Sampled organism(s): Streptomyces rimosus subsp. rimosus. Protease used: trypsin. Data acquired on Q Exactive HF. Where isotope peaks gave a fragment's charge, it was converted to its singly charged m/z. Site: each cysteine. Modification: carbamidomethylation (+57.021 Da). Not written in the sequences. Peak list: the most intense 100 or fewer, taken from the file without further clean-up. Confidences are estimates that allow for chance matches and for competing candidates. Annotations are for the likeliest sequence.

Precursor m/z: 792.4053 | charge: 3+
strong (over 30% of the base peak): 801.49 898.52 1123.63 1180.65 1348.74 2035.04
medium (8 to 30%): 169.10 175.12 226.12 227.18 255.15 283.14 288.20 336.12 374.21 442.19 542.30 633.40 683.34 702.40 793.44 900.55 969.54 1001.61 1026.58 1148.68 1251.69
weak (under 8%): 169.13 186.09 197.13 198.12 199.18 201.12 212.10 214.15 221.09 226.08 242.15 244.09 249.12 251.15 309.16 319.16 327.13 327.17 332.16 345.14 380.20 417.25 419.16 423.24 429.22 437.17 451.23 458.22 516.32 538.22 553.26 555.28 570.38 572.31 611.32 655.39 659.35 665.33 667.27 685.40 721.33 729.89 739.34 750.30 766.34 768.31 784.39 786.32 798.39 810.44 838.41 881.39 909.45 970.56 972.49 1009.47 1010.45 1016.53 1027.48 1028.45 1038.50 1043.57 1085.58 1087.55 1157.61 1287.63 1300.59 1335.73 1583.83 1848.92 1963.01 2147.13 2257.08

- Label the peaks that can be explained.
  y1: 175.12
y2: 288.20
y3: 417.25
y4: 516.32
y5: 702.40
y7: 898.52
y9: 1026.58
y10: 1123.63
y11: 1180.65
y12: 1251.69
y13: 1348.74
b2: 244.09
b3: 345.14
b4: 442.19
b7: 786.32
b9: 1027.48
y14-H2O++: 729.89
b2-H2O: 226.08
b3-H2O: 327.13
b7-H2O: 768.31
b8-H2O: 881.39
b9-H2O: 1009.47
b9-NH3: 1010.45
internal-PA: 169.10
internal-PV-CO: 169.13
internal-PV: 197.13
internal-PQ-CO: 198.12
internal-GPG: 212.10
internal-LQ-CO: 214.15
internal-PQ: 226.12
internal-LQ: 242.15
internal-AGPG: 283.14
internal-TPQ-H2O: 309.16
internal-TPQ: 327.17
internal-PAGPG: 380.20
internal-PAGPGA: 451.23
internal-QTDL: 458.22
internal-PQTDL: 555.28
internal-PVWVE: 611.32
internal-PQTDLQ: 683.34

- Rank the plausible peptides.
  1) ENTPQTDLQPAGPGAPVWVELR	confident